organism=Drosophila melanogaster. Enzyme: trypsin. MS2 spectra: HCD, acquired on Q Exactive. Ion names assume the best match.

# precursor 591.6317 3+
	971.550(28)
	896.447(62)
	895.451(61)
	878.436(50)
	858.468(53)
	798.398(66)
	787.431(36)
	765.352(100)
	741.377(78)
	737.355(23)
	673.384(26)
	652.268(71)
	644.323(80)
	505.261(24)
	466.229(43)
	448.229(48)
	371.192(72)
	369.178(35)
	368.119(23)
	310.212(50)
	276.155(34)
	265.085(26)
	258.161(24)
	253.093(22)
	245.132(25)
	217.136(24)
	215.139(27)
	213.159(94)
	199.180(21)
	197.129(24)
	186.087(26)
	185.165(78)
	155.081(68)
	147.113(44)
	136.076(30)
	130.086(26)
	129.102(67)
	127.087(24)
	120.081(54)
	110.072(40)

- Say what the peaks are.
  y1 147.113; y2 276.155; y6 644.323; y7 741.377; y7++ 371.192; y8 798.398; y9 895.451; y9++ 448.229; b2 186.087; b6 652.268; b7 765.352; b8 878.436; y1-H2O 129.102; y1-NH3 130.086; a7 737.355; int(PG-CO) 127.087; int(PG) 155.081; int(DH) 253.093; int(DHD) 368.119; int(PGVD) 369.178; int(PPGVD) 466.229; imm(H) 110.072; y9 isotope 896.447

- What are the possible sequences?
  NAVDHDLLPGPPGVDEK, near certain

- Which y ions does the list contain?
  y1, y2, y6, y7, y8 and y9.

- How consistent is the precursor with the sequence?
  A theoretical m/z of 591.6320 puts the error at -0.5 ppm.

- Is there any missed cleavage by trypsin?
  No missed sites.